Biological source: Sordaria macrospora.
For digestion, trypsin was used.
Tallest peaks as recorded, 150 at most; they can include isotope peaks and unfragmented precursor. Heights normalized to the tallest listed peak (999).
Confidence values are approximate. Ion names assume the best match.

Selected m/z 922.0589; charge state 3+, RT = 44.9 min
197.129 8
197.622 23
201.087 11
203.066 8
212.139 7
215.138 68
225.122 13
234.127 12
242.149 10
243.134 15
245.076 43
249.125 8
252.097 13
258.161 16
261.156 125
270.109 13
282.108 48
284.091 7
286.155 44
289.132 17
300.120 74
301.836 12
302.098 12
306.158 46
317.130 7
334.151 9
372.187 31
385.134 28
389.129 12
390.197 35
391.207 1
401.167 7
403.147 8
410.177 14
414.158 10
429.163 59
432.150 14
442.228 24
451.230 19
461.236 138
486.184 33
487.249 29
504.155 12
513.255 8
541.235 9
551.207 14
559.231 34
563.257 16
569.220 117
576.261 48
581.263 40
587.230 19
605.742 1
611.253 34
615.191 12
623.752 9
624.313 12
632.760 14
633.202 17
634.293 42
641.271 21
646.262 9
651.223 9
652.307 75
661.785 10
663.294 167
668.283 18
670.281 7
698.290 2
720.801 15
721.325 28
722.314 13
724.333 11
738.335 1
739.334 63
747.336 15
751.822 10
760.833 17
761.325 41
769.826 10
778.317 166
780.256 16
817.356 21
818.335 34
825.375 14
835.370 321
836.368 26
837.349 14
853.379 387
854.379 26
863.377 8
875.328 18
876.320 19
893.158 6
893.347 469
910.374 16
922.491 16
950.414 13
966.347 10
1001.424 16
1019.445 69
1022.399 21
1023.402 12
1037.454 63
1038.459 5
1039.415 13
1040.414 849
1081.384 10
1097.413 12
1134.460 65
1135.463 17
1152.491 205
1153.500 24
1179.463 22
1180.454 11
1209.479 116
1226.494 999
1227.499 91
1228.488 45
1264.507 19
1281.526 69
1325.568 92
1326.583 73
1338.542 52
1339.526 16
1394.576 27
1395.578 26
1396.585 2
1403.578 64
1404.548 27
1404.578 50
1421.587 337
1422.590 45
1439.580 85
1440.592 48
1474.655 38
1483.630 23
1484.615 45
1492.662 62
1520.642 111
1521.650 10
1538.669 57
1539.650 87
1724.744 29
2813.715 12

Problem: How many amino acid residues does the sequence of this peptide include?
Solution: Length: 25 residues.

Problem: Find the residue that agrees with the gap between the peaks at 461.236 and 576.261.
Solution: Taking the difference yields 115.025, in agreement with aspartate (D), residue mass 115.027.

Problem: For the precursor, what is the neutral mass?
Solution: The neutral mass is 2763.155 Da, from (m/z − 1.00728) × 3.

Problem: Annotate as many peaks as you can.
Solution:
201.087 int. AE
203.066 int. SD
215.138 a(2)
225.122 b(2)-H2O
243.134 b(2)
245.076 int. DE
258.161 int. VW-CO
261.156 y(2)
282.108 int. PSD-H2O
286.155 int. VW
300.120 int. PSD
302.098 int. DEG
372.187 y(3)-H2O
389.129 int. SDEG
390.197 y(3)
403.147 int. DEGT
410.177 int. SNHA
414.158 int. NPSD
429.163 int. PSDE
461.236 y(4)
486.184 int. PSDEG
559.231 y(5)-NH3
563.257 b(5)-H2O
576.261 y(5)
581.263 b(5)
587.230 int. PSDEGT
624.313 a(6)
632.760 b(12)-NH3^2+
634.293 b(6)-H2O
641.271 b(12)^2+
646.262 y(6)-NH3
652.307 b(6)
663.294 y(6)
721.325 b(7)-H2O
722.314 b(7)-NH3
739.334 b(7)
760.833 b(15)-H2O^2+
761.325 b(15)-NH3^2+
778.317 y(7)
835.370 b(8)-H2O
836.368 b(8)-H2O iso1
853.379 b(8)
854.379 b(8) iso1
875.328 y(8)-H2O
876.320 y(8)-NH3
893.347 y(8)
1019.445 b(10)-H2O
1022.399 y(9)-H2O
1023.402 y(9)-H2O iso1
1037.454 b(10)
1038.459 b(10) iso1
1040.414 y(9)
1152.491 b(11)
1153.500 b(11) iso1
1179.463 b(22)-NH3^2+
1209.479 y(10)-NH3
1226.494 y(10)
1227.499 y(10) iso1
1264.507 b(12)-NH3
1281.526 b(12)
1325.568 y(11)
1338.542 b(13)
1421.587 b(14)-H2O
1422.590 b(14)-H2O iso1
1439.580 b(14)
1440.592 b(14) iso1
1483.630 y(13)
1520.642 b(15)-H2O
1521.650 b(15)-H2O iso1
1538.669 b(15)
1724.744 b(16)

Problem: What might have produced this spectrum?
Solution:
1. EISNHASNPSDEGTVWFDDSDAENK - 99%

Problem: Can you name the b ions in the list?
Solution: b2, b5, b6, b7, b8, b10, b11, b12, b13, b14, b15 and b16.

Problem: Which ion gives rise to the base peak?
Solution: m/z 1226.494 corresponds to y(10), i.e. the last 10 residues (WFDDSDAENK), charge 1+.

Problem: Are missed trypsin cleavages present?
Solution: No missed sites.

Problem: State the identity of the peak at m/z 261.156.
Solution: The ion observed at m/z 261.156 is y(2). It represents the last 2 residues (NK), charge 1+.